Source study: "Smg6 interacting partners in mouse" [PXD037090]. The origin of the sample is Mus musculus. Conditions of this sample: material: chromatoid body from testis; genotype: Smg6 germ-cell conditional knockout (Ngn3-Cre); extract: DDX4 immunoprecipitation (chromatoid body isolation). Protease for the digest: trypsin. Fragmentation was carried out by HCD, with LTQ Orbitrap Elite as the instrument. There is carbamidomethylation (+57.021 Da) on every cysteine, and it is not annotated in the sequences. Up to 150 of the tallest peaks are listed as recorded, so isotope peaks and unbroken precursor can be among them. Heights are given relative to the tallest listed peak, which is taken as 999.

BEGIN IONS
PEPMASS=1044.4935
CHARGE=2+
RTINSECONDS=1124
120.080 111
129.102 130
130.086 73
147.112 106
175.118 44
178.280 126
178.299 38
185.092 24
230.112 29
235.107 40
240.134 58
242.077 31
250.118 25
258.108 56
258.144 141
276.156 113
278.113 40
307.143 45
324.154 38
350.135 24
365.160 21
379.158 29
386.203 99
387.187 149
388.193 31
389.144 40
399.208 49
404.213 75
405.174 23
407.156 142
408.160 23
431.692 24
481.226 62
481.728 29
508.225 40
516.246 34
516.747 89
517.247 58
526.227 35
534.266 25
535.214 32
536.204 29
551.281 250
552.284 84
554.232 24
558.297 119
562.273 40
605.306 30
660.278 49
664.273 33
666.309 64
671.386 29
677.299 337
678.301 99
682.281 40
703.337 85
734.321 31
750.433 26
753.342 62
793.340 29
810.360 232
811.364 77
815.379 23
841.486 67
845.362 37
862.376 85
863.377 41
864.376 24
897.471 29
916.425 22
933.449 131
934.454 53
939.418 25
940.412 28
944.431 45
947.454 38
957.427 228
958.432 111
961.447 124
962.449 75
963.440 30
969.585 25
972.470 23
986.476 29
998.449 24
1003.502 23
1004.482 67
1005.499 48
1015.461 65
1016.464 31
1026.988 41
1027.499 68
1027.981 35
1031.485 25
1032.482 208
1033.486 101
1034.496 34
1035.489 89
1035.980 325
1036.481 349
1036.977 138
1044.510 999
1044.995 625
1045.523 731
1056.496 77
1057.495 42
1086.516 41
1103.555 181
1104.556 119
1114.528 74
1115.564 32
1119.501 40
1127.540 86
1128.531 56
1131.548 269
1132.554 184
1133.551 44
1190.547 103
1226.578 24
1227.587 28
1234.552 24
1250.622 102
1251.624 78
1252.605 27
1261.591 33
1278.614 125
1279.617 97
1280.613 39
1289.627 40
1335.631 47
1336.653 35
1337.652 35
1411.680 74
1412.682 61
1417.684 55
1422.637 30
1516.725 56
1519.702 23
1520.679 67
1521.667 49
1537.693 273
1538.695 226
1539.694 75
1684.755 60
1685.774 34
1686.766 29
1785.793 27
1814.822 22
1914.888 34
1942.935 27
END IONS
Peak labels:
147.112,y1 +K
276.156,y2 +E
404.213,y3 +Q
551.281,y4 +F
666.309,y5 +D
753.342,y6 +S
810.360,y7 +G
957.427,y8 +F
1056.496,y9 +V
1127.540,y10 +A
1411.680,y13 +GQV
399.208,b3 +QNR
562.273,b4 +Y
677.299,b5 +D
734.321,b6 +G
862.376,b7 +Q
961.447,b8 +V
1032.482,b9 +A
516.747,b9++
1131.548,b10 +V
1278.614,b11 +F
1335.631,b12 +G
1537.693,b14 +SD
1684.755,b15 +F
129.102,y1-H2O
130.086,y1-NH3
258.144,y2-H2O
386.203,y3-H2O
387.187,y3-NH3
793.340,y7-NH3
939.418,y8-H2O
940.412,y8-NH3
1336.653,y12-H2O
660.278,b5-NH3
944.431,b8-NH3
1015.461,b9-NH3
508.225,b9-NH3++
1114.528,b10-NH3
1261.591,b11-NH3
1519.702,b14-H2O
1520.679,b14-NH3
933.449,a8
1004.482,a9
1103.555,a10
1250.622,a11
1035.489,precursor-H2O++
1035.980,precursor-NH3++
230.112,internal-QE-CO
258.108,internal-QE
350.135,internal-SDF
405.174,internal-FQE
407.156,internal-FGSD
120.080,imm F
388.193,y3-NH3 M+1
408.160,internal-FGSD M+1
517.247,b9++ M+1
552.284,y4 M+1
678.301,b5 M+1
811.364,y7 M+1
863.377,b7 M+1
864.376,b7 M+2
934.454,a8 M+1
958.432,y8 M+1
962.449,b8 M+1
1016.464,b9-NH3 M+1
1033.486,b9 M+1
1034.496,b9 M+2
1036.481,precursor-NH3++ M+1
1036.977,precursor-NH3++ M+2
1057.495,y9 M+1
1104.556,a10 M+1
1132.554,b10 M+1
1133.551,b10 M+2
1251.624,a11 M+1
1279.617,b11 M+1
1280.613,b11 M+2
1337.652,y12-H2O M+1
1412.682,y13 M+1
1538.695,b14 M+1
1539.694,b14 M+2
Call: QNRYDGQVAVFGSDFQEK
Match confidence: 99%
PTMs: none; Molecular formula: C91H134N26O31; Mass error: +0.8 ppm; Backbone bonds with an ion: 15 of 17; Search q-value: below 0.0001; Species: Mus musculus; Neutral mass: 2086.972 Da; Order taken from the database: Q1-R3